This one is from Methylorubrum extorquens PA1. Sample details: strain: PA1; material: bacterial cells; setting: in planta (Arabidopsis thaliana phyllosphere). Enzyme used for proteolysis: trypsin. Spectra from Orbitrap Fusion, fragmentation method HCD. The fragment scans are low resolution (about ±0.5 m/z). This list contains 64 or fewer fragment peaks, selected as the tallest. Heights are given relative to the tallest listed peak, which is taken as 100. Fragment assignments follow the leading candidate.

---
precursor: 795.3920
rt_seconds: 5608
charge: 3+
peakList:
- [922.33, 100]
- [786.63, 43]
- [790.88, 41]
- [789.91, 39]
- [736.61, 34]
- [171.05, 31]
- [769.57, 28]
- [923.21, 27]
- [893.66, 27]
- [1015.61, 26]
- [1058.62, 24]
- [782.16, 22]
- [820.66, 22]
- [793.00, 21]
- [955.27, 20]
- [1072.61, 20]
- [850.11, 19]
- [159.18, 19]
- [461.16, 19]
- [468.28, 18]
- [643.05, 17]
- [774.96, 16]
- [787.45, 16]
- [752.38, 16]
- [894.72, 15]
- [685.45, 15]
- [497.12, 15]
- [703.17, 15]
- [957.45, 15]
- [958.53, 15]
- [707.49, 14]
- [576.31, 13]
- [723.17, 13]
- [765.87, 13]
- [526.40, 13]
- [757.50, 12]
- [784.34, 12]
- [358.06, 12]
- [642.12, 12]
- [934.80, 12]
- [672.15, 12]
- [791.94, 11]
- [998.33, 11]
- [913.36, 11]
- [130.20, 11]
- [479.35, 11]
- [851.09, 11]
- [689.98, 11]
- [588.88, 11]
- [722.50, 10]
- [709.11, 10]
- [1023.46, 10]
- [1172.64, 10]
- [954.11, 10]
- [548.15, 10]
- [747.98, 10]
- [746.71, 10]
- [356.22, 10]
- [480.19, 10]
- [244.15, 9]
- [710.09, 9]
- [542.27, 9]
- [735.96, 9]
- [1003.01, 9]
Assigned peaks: 461.16 [y4+]; 576.31 [y5+ +D]; 957.45 [y8+ +HLM]; 479.35 [y8++]; 1058.62 [y9+ +T]; 643.05 [y11++ +LL]; 735.96 [y13++ +GE]; 850.11 [y15++ +LD]; 893.66 [y16++ +S]; 922.33 [y17++ +G]; 171.05 [b2+ +IG]; 356.22 [b4+ +AN]; 542.27 [b5+ +W]; 130.20 [y1-NH3+]; 707.49 [y12++ or y6+]; 159.18 [imm(W)]
Shortlist: {"IGANWGSLDGELLTHLMDENAK": "99%"}
Chemical formula: C103H162N28O35S
Precursor error: +2.7 ppm
Share of listed intensity explained: 31%
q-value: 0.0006
Protein match: 4-hydroxy-3-methylbut-2-en-1-yl diphosphate synthase (flavodoxin) (ispG, A0A2N9AUL0)
Protein positions: 173-194
Stretches of unproven order: I1-G2, A3-N4, L8-D9, G10-E11, H15-M17, E19-K22